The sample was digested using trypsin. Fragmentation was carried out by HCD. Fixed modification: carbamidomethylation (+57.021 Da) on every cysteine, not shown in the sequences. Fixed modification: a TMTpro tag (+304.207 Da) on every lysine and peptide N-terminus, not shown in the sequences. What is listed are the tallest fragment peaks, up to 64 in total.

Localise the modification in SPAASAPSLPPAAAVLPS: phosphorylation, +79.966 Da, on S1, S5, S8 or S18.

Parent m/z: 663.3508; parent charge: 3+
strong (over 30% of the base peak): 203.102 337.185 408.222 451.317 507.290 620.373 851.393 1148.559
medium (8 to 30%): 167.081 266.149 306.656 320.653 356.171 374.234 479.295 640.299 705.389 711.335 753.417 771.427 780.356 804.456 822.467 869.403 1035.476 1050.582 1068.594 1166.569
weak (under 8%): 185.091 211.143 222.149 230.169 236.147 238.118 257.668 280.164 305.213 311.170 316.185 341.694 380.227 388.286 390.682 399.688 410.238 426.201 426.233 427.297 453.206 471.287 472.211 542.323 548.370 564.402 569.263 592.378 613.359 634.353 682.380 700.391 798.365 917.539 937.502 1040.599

There is a fit between b1 at 472.211, b3 at 640.299 and b4 at 711.335 and S1, and none between b1 at 472.211, b3 at 640.299 and b4 at 711.335 and S5. S1 accounts for b3 at 640.299, b4 at 711.335 and b6 at 869.403, which S8 cannot do. Putting the modification on S1 matches y2 at 203.102, b4 at 711.335 and b9 at 1166.569; putting it on S18 does not. The peptide is S[Phospho]PAASAPSLPPAAAVLPS, with the modification on S1.

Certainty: 0.99
Marked peaks: y2-H2O at 185.091; y2 at 203.102; int. LP at 211.143; int. PPA at 266.149; intact tag at 305.213; int. PAAA at 311.170; y3 at 316.185; int. PPAA at 337.185; int. PPAAA at 408.222; int. PAAAV at 410.238; b2-H3PO4 at 471.287; b1 at 472.211; int. PPAAAV at 507.290; b3-H3PO4 at 542.323; b2 at 569.263; b4-H3PO4 at 613.359; b3 at 640.299; b5-H3PO4 at 700.391; b4 at 711.335; b6-H3PO4 at 771.427; b5-H2O at 780.356; b5 at 798.365; y9-H2O at 804.456; y9 at 822.467; b6-H2O at 851.393; b6 at 869.403; y10-H2O at 917.539; b8-H2O at 1035.476; b9-H3PO4 at 1068.594; b9-H2O at 1148.559; b9 at 1166.569